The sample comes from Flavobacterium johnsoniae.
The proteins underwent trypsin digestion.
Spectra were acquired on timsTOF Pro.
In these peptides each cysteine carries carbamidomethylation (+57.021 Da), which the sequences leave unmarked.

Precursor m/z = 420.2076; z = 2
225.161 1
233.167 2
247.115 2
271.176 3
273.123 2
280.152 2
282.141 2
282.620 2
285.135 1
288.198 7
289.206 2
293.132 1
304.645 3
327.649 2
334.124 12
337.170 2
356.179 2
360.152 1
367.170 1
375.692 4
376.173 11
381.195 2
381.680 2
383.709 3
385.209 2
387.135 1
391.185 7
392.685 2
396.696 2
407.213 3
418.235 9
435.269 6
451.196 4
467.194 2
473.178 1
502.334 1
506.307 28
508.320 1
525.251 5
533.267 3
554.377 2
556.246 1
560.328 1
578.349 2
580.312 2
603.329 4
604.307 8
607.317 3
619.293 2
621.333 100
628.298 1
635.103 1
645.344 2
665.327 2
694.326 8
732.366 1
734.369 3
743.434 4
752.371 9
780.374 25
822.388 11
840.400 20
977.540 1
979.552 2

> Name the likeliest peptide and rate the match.
1. SMDAFIR	0.99

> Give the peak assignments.
  621.333 y5
  506.307 y4
  752.371 y6
  604.307 y5-NH3
  288.198 y2
  435.269 y3
  271.176 y2-NH3
  734.369 y6-H2O
  387.135 b4-H2O

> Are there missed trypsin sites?
No, none.